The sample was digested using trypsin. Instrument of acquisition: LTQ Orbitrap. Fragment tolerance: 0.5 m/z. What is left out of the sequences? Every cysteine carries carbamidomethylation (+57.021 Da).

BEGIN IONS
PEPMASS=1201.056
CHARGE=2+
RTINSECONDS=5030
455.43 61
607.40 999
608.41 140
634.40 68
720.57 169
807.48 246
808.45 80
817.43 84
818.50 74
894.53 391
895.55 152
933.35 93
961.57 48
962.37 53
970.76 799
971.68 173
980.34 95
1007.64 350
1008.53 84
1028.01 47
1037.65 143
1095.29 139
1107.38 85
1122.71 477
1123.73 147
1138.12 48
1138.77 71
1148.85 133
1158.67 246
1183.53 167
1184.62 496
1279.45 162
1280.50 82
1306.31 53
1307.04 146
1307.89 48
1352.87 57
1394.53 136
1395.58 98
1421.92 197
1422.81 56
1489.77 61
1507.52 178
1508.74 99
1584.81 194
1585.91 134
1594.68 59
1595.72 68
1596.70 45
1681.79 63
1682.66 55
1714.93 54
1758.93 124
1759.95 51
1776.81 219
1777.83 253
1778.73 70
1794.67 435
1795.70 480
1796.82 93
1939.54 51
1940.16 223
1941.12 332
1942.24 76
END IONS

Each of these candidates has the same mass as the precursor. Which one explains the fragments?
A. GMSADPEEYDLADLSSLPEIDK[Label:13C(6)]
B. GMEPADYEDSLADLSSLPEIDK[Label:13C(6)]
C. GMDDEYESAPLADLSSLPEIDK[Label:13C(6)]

A. The b and y ion matches total 22 for A, 17 for B and 15 for C.

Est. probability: 99%
Assignments:
607.40  y5
608.41  y5 M+1
720.57  y6
807.48  y7
808.45  y7 M+1
817.43  b8
894.53  y8
895.55  y8 M+1
961.57  y17-H2O++
962.37  b9-H2O
970.76  y17++
980.34  b9
1007.64  y9
1008.53  y9 M+1
1028.01  y18++
1095.29  b10
1107.38  y20++
1122.71  y10
1123.73  y10 M+1
1279.45  b12
1280.50  b12 M+1
1307.04  y12
1307.89  y12 M+1
1394.53  b13
1395.58  b13 M+1
1421.92  y13
1422.81  y13 M+1
1489.77  b14-H2O
1507.52  b14
1584.81  y14
1585.91  y14 M+1
1594.68  b15
1595.72  b15 M+1
1681.79  b16
1682.66  b16 M+1
1776.81  b17-H2O
1777.83  b17-H2O M+1
1794.67  b17
1795.70  b17 M+1
1940.16  y17